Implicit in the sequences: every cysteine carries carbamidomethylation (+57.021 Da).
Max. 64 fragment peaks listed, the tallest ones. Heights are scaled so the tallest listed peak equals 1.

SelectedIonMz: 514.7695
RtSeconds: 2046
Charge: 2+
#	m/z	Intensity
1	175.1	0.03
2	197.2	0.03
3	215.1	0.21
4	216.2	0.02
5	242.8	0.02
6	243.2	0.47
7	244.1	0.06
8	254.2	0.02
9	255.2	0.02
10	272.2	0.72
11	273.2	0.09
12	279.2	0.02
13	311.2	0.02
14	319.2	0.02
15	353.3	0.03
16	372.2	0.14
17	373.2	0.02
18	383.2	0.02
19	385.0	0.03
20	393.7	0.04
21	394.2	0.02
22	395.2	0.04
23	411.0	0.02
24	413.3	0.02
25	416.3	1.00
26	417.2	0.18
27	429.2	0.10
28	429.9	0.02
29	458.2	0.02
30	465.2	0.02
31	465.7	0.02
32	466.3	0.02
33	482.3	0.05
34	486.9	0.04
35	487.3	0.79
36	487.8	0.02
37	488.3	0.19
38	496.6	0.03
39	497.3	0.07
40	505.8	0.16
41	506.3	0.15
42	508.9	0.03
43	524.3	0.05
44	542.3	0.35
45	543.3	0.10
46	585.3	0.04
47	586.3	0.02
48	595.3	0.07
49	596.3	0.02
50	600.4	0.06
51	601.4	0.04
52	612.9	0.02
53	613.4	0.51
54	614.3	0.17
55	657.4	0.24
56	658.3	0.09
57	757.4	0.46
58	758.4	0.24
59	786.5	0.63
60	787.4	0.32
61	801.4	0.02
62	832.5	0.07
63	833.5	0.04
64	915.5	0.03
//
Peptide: IEEGLAPSGR
Match confidence: very high
PTMs: none | Theoretical neutral mass: 1027.5298 Da | Backbone bonds with an ion: 8 of 9 | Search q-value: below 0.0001 | Organism: Prymnesium parvum | Order not shown by the fragments: S8-G9
Peak identities:
- 416.3: y4
- 487.3: y5
- 786.5: y8
- 613.4: b6
- 243.2: b2
- 542.3: b5
- 787.4: y8 M+1
- 657.4: y7
- 215.1: a2 or y2-NH3
- 417.2: y4 M+1
- 614.3: b6 M+1
- 505.8: p-H2O++
- 372.2: b3
- 429.2: b4
- 543.3: b5 M+1
- 658.3: y7 M+1
- 595.3: b6-H2O
- 600.4: y6
- 524.3: b5-H2O
- 585.3: a6
- 915.5: y9
- 175.1: y1
- 596.3: b6-H2O M+1
- 373.2: b3 M+1
- 319.2: y3

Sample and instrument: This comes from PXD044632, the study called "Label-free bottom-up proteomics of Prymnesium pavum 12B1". The sample was prepared from Prymnesium parvum. Experimental condition: strain: 12B1; material: lyophilized cell pellet; extract: tryptic peptides (urea/SDS lysate). For digestion, trypsin was used. These are CID spectra acquired on Orbitrap Fusion. Fragment tolerance: 0.5 m/z.